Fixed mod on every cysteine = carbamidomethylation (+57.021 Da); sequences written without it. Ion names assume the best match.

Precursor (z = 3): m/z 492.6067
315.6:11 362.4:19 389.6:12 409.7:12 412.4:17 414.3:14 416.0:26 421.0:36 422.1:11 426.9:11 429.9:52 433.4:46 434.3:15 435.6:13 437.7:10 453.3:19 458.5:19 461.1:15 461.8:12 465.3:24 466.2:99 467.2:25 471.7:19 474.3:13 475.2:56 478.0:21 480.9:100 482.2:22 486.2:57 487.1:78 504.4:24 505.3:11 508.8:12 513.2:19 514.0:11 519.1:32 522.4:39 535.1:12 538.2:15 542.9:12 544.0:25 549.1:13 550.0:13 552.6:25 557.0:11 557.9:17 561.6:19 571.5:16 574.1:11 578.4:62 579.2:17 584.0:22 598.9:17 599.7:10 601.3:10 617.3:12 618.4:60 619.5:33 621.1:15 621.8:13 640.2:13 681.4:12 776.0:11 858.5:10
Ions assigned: y6 618.4; b8++ 429.9; y4 433.4; b10++ 522.4; b8-H2O++ 421.0; y5 504.4; b4 458.5; y3 362.4; b11++ 557.9; b5 571.5; y4 M+1 434.3; b8 858.5
Rank 1: TKEVLSSLNAASQK
Confidence: confident
Mods: none | Chemical formula: C62H110N18O23 | Theoretical neutral mass: 1474.7991 Da | Mass error: -0.6 ppm | Intensity explained: 23% | Cleavages seen: 6 of 13 | Order taken from the database: T1-V4, S6-L8, S12-K14

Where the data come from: Biological source: Eubacterium limosum. Sample details: strain: ATCC 8486; material: cells; medium: defined medium with 50 mM proline betaine; treatment: growth substrate proline betaine. enzyme=trypsin. Measurements were performed with Orbitrap Fusion as the instrument. Fragment tolerance: 0.5 m/z.